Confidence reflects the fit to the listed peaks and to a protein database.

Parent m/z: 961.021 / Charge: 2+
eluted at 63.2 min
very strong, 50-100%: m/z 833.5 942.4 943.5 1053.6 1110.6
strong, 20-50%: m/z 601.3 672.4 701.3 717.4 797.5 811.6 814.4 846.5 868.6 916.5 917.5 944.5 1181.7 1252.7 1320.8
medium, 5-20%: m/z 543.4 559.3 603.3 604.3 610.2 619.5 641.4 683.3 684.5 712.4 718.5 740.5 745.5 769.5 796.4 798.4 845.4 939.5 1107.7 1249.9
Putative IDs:
1. VSAAAVAVAAGPAAAAAPVEEK - 90%
Molecular formula: C84H141N23O28
Calculated monoisotopic mass: 1920.0316 Da
Intensity explained: 42%
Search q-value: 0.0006
Protein: Large ribosomal subunit protein bL12 (rplL, Q1D7U4)
Location: 32-53
Organism: Myxococcus xanthus
Termini: one end was not made by the enzyme
Fragment matches: {"601.3": "y_5", "641.4": "a_8", "672.4": "y_6", "740.5": "b_9", "811.6": "b_10", "814.4": "y_8", "868.6": "b_11", "939.5": "y_10-17", "1053.6": "y_11", "1107.7": "b_14", "1110.6": "y_12", "1181.7": "y_13", "1249.9": "b_16", "1252.7": "y_14", "1320.8": "b_17"}

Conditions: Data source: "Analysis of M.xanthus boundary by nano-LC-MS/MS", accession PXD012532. The sample material stems from Myxococcus xanthus DK 1622. The sample: strain: DK1622; material: colony cells from interaction zone; medium: CTT agar (1.5%); pairing: wild type with wild type (non-boundary); genotype: wild type. The peptides result from digestion with trypsin. Measured on LTQ Orbitrap Velos (CID). Expect fragment mass errors of up to 0.5 m/z.